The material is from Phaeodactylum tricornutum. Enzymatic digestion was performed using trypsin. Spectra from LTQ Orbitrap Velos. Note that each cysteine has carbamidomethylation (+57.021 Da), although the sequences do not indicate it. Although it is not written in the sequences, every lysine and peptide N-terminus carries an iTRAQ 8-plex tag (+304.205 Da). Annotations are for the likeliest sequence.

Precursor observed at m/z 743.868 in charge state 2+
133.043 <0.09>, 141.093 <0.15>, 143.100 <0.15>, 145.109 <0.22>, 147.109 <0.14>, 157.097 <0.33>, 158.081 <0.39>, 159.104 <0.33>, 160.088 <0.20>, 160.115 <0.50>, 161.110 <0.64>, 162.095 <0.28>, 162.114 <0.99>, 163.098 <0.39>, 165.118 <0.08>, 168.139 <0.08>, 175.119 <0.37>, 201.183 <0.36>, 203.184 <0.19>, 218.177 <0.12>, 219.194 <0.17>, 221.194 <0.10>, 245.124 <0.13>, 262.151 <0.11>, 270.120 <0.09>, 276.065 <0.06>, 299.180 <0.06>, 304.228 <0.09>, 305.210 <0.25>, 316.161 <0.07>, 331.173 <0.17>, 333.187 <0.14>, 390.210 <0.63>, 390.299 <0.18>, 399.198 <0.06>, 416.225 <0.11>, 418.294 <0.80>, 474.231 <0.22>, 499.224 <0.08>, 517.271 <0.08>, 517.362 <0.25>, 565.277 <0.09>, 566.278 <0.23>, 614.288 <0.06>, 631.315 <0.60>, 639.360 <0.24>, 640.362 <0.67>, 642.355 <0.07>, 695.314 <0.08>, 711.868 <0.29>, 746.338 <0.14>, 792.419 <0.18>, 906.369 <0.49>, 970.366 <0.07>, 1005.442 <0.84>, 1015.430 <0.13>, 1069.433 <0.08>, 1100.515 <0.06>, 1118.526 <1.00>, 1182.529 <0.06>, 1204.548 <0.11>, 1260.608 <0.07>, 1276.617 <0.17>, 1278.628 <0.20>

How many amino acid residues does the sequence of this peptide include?
Peptide length = 10 residues.

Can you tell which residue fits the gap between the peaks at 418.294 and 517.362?
The match is valine (V): gap 99.068, residue mass 99.068.

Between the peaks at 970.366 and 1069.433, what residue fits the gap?
The peaks are 99.067 apart, matching valine (V) with residue mass 99.068.

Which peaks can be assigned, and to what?
mz,ion
175.119,y1
262.151,y2
333.187,y3
695.314,y6
970.366,y8
1069.433,y9
418.294,b1
517.362,b2
792.419,b4
245.124,y2-NH3
316.161,y3-NH3
416.225,y4-CH4SO
517.271,y5-CH4SO
631.315,y6-CH4SO
746.338,y7-CH4SO
906.369,y8-CH4SO
1005.442,y9-CH4SO
390.299,a1
711.868,parent-CH4SO++
133.043,immonium C(cam)
305.210,cleaved tag

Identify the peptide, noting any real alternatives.
IVCDNTM(+15.99)ASR
P(correct): 99%

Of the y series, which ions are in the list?
y1, y2, y3, y6, y8 and y9.

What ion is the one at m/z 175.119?
For m/z 175.119, the assignment is y1: the last residue (R), charge 1+.

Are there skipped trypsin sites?
Missed cleavages: none.

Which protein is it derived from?
Uncharacterized protein (PTTT1_LOCUS41998, A0A8J9SC95), residues 164 to 173.